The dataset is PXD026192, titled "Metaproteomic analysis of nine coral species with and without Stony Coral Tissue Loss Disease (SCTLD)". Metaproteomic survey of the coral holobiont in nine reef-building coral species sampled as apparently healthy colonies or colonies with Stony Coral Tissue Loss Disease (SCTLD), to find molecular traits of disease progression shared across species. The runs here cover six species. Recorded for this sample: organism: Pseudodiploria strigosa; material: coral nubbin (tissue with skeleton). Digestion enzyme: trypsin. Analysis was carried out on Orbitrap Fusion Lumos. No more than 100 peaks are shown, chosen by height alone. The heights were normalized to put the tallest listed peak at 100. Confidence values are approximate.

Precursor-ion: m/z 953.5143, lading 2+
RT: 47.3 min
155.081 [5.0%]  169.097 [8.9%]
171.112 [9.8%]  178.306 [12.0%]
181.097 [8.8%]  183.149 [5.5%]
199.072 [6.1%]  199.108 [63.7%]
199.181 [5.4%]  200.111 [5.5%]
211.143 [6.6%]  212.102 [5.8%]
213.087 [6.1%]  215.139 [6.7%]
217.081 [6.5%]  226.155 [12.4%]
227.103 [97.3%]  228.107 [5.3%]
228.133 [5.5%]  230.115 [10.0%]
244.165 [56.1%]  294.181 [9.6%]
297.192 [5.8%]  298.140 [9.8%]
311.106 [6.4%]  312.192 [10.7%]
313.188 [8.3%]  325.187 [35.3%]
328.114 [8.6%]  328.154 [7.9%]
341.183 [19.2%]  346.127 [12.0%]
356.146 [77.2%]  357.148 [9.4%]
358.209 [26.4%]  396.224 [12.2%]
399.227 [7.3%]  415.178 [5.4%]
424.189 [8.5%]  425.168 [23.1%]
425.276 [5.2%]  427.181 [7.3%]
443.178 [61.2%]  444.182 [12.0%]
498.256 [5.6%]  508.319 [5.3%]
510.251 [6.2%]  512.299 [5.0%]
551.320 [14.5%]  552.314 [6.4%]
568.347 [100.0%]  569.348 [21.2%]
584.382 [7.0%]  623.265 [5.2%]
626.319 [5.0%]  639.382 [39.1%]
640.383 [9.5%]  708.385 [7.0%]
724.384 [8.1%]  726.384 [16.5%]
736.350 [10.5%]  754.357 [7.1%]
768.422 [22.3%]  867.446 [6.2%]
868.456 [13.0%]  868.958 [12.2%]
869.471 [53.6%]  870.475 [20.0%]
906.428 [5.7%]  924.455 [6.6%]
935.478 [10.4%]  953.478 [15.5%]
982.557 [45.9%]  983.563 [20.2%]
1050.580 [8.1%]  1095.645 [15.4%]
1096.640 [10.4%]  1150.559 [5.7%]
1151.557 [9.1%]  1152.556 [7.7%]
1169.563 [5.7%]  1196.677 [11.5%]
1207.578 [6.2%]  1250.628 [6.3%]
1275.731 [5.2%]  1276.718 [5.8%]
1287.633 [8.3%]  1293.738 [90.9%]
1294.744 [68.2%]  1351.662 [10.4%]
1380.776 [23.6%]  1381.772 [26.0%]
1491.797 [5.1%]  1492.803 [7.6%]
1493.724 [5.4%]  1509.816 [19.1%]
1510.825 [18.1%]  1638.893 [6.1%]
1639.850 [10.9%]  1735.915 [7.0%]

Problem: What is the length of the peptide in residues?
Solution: Residue count: 18.

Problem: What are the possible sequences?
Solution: {"VAPEESPTLLTEAPLNPK": 0.99}

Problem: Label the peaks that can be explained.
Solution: 169.097 int. AP, 171.112 b2, 181.097 int. PT-18, 183.149 int. PL-28, 199.072 int. ES-18, 199.108 int. PT, 200.111 int. PT 13C, 211.143 int. PL, 212.102 int. NP, 215.139 int. TL, 217.081 int. ES, 226.155 y2-18, 227.103 int. PE, 228.107 int. PE 13C, 228.133 int. LN, 244.165 y2, 294.181 int. PTL-18, 298.140 int. APE, 312.192 int. PTL, 325.187 int. PLN, 328.114 int. EES-18, 341.183 y3-17, 346.127 int. EES, 356.146 int. PEE, 357.148 int. PEE 13C, 358.209 y3, 396.224 int. APLN, 399.227 int. SPTL, 425.276 int. PTLL, 427.181 int. APEE, 443.178 int. PEES, 444.182 int. PEES 13C, 551.320 y5-17, 568.347 y5, 569.348 y5 13C, 639.382 y6, 640.383 y6 13C, 768.422 y7, 868.456 y16^2, 868.958 y16^2 13C, 869.471 y8, 870.475 y8 13C, 924.455 b9, 982.557 y9, 983.563 y9 13C, 1095.645 y10, 1096.640 y10 13C, 1196.677 y11, 1275.731 y12-18, 1276.718 y12-17, 1293.738 y12, 1294.744 y12 13C, 1380.776 y13, 1381.772 y13 13C, 1491.797 y14-18, 1492.803 y14-17, 1509.816 y14, 1510.825 y14 13C, 1735.915 y16

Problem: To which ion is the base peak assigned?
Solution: m/z 568.347 is y5: the last 5 residues (PLNPK), charge 1+.

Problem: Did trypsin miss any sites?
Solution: The peptide contains none.

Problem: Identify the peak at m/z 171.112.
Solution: The signal at m/z 171.112 corresponds to b2, namely the first 2 residues (VA), charge 1+.

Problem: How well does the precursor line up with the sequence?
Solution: Computed m/z 953.5120, giving +2.4 ppm error.